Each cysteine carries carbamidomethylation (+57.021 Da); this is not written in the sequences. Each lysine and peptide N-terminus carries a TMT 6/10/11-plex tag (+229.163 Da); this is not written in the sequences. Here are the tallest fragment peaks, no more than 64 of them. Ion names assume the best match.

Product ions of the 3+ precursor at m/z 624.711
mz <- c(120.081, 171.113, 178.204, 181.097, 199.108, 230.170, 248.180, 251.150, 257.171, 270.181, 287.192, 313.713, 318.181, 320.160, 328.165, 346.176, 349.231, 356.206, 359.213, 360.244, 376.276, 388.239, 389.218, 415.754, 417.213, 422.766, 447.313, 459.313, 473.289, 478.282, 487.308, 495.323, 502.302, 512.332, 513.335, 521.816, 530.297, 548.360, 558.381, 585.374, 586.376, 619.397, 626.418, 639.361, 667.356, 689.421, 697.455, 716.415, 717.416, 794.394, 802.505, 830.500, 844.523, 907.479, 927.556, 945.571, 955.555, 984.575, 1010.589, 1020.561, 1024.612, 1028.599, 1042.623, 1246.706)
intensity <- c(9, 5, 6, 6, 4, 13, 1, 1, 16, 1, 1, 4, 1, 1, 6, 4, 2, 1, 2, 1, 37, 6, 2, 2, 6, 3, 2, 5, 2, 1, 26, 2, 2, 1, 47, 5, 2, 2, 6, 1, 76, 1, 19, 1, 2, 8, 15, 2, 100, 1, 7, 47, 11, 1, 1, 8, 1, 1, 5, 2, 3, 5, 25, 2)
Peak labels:
376.276: y1 +K
513.335: y2 +H
257.171: y2++
626.418: y3 +L
313.713: y3++
697.455: y4 +A
349.231: y4++
844.523: y5 +F
422.766: y5++
945.571: y6 +T
473.289: y6++
1042.623: y7 +P
521.816: y7++
287.192: b1 +G
388.239: b2 +T
487.308: b3 +V
586.376: b4 +V
717.416: b5 +M
830.500: b6 +I
927.556: b7 +P
1028.599: b8 +T
1246.706: b10 +FA
495.323: y2-H2O
1024.612: y7-H2O
1010.589: b8-H2O
360.244: a2
459.313: a3
558.381: a4
689.421: a5
802.505: a6
171.113: int PT-CO
181.097: int PT-H2O
199.108: int PT
251.150: int LH
320.160: int TFA
328.165: int PTF-H2O
346.176: int PTF
417.213: int PTFA
530.297: int PTFAL
667.356: int PTFALH
120.081: imm F
230.170: cleaved tag
Top candidate: GTVVMIPTFALHK
Probability correct: 99%
Other possibilities: none in contention
Formula: C82[13C]8H148N18[15N]2O20S; Monoisotopic mass: 1871.1109 Da; Intensity explained: 94%; Backbone bonds with an ion: 12 of 12; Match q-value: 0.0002; Organism: Mus musculus; Measured neutral mass: 1871.111 Da; Order taken from the database: none

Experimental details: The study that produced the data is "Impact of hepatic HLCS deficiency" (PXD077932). Sample: Mus musculus. Sample conditions: run type: fraction series; material: liver; genotype: Hlcs floxed; time: 24 h fasted; tmt mix: eGFP-injected control and iCre-injected Hlcs liver knockout; fraction: 24. Proteolysis was carried out with trypsin. The measurements used Orbitrap Fusion Lumos as the mass spectrometer and HCD for fragmentation.